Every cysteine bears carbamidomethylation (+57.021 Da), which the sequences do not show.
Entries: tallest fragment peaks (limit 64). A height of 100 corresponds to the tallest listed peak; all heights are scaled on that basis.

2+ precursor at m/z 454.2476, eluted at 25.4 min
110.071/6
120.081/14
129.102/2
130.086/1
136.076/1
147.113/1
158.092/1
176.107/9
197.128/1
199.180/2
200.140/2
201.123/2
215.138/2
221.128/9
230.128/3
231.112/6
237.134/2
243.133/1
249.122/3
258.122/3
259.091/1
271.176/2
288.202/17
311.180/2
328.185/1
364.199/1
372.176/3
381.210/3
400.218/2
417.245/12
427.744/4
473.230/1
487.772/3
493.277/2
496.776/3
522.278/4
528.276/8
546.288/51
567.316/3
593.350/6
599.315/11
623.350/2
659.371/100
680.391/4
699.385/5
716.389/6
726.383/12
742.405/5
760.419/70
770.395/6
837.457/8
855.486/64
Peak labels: 288.20 -> y2+ +IR | 417.25 -> y3+ +E | 546.29 -> y4+ +E | 659.37 -> y5+ +I | 760.42 -> y6+ +T | 249.12 -> b2+ +FT | 158.09 -> y1-NH3+ | 271.18 -> y2-NH3+ | 400.22 -> y3-NH3+ | 528.28 -> y4-H2O+ | 742.41 -> y6-H2O+ | 231.11 -> b2-H2O+ | 221.13 -> a2+ | 197.13 -> TI-H2O internal | 215.14 -> TI internal | 243.13 -> IE internal | 259.09 -> EE internal | 372.18 -> IEE internal | 120.08 -> imm(F)
Rank 1: FTIEEIR, 0.99
Mods: none; Calculated monoisotopic mass: 906.4811 Da; Explained intensity: 63%; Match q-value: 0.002; Protein: Elongation factor Tu, chloroplastic (PPAR00522_LOCUS3207, A0A6U0UDS7); Precursor neutral mass: 906.481 Da; Stretches of unproven order: I6-R7

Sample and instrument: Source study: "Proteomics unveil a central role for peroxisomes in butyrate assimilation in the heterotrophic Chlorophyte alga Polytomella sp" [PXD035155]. Taxonomy: Polytomella sp. SAG 198.80. Recorded for this sample: strain: SAG 198.80; material: cells; medium: HAP medium with acetate (1 gC/L); time: exponential growth phase. Peptides were generated by digestion with trypsin. The instrument used was Q Exactive HF.